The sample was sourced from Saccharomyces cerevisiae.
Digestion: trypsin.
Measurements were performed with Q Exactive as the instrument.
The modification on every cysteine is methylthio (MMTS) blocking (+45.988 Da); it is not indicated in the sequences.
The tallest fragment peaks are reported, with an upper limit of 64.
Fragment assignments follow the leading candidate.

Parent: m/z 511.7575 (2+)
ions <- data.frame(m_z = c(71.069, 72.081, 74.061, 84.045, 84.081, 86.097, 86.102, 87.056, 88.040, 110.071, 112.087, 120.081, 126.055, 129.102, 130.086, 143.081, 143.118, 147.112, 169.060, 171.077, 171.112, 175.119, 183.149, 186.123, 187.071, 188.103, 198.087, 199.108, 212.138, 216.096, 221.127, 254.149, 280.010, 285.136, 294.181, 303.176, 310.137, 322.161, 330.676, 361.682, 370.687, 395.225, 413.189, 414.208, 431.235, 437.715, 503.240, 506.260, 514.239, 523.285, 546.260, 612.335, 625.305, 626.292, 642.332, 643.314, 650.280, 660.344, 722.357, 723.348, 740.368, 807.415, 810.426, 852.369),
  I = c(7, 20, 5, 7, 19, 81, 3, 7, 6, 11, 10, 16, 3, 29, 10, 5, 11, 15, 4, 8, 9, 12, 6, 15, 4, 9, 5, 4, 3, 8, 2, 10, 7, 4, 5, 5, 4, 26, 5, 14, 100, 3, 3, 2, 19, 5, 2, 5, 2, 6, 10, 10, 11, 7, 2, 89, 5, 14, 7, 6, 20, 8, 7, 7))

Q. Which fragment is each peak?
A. [(147.112, "y1+"), (294.181, "y2+"), (395.225, "y3+"), (523.285, "y4+"), (660.344, "y5+"), (330.676, "y5++"), (807.415, "y6+"), (216.096, "b2+"), (129.102, "y1-H2O+"), (130.086, "y1-NH3+"), (506.260, "y4-NH3+"), (642.332, "y5-H2O+"), (643.314, "y5-NH3+"), (322.161, "y5-NH3++"), (198.087, "b2-H2O+"), (87.056, "a1+"), (188.103, "a2+"), (503.240, "precursor-NH3++"), (413.189, "FHQ internal"), (514.239, "TFHQ internal"), (74.061, "Imm-T"), (84.045, "Imm-Q-NH3"), (84.081, "Imm-K-NH3"), (110.071, "Imm-H"), (120.081, "Imm-F")]

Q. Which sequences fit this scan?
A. NTFHQTFK (high)